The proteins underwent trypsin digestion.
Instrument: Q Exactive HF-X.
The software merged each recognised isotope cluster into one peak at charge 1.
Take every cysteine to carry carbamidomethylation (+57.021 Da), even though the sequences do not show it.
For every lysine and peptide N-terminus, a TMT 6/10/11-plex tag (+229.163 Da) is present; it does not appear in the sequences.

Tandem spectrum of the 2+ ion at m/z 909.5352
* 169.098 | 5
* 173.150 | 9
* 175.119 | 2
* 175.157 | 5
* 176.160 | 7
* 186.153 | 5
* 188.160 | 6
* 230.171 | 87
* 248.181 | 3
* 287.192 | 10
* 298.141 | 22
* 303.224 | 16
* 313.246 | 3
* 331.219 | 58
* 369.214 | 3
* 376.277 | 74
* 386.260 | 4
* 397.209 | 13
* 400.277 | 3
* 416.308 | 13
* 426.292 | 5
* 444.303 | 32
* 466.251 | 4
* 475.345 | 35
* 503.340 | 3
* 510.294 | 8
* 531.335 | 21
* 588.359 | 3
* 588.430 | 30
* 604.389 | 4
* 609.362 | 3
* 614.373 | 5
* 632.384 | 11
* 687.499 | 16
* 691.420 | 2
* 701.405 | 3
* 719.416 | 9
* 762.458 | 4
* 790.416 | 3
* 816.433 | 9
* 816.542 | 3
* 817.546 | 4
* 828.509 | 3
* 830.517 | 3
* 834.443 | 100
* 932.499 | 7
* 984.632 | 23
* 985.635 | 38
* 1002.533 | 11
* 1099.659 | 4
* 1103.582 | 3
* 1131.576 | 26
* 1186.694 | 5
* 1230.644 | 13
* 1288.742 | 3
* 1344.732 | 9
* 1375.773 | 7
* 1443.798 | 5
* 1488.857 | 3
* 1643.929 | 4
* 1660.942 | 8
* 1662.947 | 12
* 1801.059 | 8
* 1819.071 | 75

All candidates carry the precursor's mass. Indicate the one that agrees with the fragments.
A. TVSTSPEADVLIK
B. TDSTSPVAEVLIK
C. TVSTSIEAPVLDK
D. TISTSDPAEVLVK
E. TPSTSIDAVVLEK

D fits best. Number of matched b and y ions: 4 for A, 2 for B, 3 for C, 17 for D and 4 for E.

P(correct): 99%
Fragment assignments: int PA 169.10 | whole tag 230.17 | int PAE 298.14 | a1 303.22 | b1 331.22 | y1 376.28 | int PAEV 397.21 | a2 416.31 | b2-18 426.29 | b2 444.30 | y2 475.35 | a3 503.34 | int PAEVL 510.29 | b3 531.34 | y3 588.43 | a4 604.39 | int PAEVLV 609.36 | b4-18 614.37 | b4 632.38 | y4 687.50 | a5 691.42 | b5-18 701.41 | b5 719.42 | b6-18 816.43 | y5 816.54 | b6 834.44 | y7 984.63 | b8 1002.53 | y8 1099.66 | a9 1103.58 | b9 1131.58 | y9 1186.69 | b10 1230.64